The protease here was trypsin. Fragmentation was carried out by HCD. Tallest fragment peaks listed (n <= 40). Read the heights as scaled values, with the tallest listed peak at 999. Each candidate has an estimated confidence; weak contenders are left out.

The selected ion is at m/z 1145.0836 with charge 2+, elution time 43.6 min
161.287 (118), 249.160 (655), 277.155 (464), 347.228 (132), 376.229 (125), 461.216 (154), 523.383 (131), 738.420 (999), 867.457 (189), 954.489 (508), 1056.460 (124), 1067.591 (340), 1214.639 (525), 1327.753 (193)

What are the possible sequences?
YIVNENNDIFISEPFFSIK
Reliability: 0.99

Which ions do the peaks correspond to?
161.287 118 ?
249.160 655 a2
277.155 464 b2
347.228 132 y3
376.229 125 b3
461.216 154 ?
523.383 131 ?
738.420 999 y6
867.457 189 y7
954.489 508 y8
1056.460 124 ?
1067.591 340 y9
1214.639 525 y10
1327.753 193 y11

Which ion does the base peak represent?
m/z 738.420 is labelled y6, which refers to the last 6 residues (PFFSIK), charge 1+.

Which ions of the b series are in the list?
b2 and b3.

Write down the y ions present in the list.
y3, y6, y7, y8, y9, y10 and y11.

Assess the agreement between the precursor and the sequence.
The computed m/z is 1145.0755; the error is therefore +7.1 ppm.